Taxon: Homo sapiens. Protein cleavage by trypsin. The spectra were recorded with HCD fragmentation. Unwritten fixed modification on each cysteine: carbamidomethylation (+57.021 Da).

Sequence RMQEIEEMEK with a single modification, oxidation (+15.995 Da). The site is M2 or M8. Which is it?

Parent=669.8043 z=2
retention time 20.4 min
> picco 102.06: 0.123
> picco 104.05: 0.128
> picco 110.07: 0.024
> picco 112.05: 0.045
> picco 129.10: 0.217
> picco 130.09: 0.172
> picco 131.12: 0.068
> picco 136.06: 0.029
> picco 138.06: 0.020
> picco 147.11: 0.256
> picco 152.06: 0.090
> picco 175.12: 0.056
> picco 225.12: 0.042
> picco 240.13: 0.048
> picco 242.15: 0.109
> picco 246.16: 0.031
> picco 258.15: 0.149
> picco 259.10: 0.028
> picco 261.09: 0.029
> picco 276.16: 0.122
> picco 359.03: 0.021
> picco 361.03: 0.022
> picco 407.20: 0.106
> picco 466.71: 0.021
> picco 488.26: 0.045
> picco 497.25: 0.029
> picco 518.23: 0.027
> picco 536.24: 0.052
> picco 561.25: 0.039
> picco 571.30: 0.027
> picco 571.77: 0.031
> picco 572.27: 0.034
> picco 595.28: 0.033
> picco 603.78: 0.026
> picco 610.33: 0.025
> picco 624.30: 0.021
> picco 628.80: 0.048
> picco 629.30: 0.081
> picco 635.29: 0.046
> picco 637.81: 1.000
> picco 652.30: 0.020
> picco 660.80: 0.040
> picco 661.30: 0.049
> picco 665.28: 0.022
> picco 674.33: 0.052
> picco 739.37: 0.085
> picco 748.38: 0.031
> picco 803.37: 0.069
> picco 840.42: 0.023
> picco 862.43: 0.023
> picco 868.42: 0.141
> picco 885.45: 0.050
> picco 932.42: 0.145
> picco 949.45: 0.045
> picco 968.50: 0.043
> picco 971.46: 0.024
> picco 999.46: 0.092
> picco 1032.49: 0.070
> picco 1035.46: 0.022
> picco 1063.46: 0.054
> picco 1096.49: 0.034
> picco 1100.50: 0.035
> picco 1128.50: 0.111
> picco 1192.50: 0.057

The fragment evidence, y3 at 407.20, b6 at 803.37 and b7 at 932.42, agrees with M2 but not with M8. The modified site is M2, giving RM[Oxidation]QEIEEMEK.

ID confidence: almost certain
Fragment assignments:
m/z 102.06: imm(E)
m/z 104.05: imm(M)
m/z 129.10: y1-H2O
m/z 130.09: y1-NH3
m/z 147.11: y1
m/z 258.15: y2-H2O
m/z 276.16: y2
m/z 407.20: y3
m/z 466.71: b7^2
m/z 497.25: b4-CH4SO
m/z 518.23: y4-H2O
m/z 536.24: y4
m/z 561.25: b4
m/z 610.33: b5-CH4SO
m/z 637.81: precursor-CH4SO^2
m/z 660.80: precursor-H2O^2
m/z 661.30: precursor-NH3^2
m/z 665.28: y5
m/z 674.33: b5
m/z 739.37: b6-CH4SO
m/z 803.37: b6
m/z 868.42: b7-CH4SO
m/z 932.42: b7
m/z 999.46: b8-CH4SO
m/z 1035.46: y8
m/z 1063.46: b8
m/z 1128.50: b9-CH4SO
m/z 1192.50: b9